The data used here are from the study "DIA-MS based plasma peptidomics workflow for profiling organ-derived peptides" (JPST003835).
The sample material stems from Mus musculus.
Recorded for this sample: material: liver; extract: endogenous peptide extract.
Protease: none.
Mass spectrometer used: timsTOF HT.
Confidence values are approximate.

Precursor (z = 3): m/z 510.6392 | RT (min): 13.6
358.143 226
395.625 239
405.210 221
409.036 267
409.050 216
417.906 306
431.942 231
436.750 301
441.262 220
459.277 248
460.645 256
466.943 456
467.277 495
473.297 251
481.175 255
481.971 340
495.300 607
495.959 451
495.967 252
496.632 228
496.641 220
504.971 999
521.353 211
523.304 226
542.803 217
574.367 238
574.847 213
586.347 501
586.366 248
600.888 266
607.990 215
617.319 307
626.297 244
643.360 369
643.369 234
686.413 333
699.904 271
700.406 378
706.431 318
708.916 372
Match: (ac)-ASERKTKLSKNLL (probable, 85%)
Modifications: acetylation on the N-terminus
Mass error: +1.4 ppm
Cleavages seen: 5 of 12
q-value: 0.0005
Protein match: M-phase phosphoprotein 6 (Mphosph6, Q9D1Q1)
Order not shown by the fragments: A1-E3, R4-L8, S9-K10
Interpreted peaks: 504.971 is p-NH3^3, 586.347 is b10^2, 700.406 is y12-NH3^2, 699.904 is b12^2, 600.888 is y10^2, 574.367 is y5, 643.369 is b11^2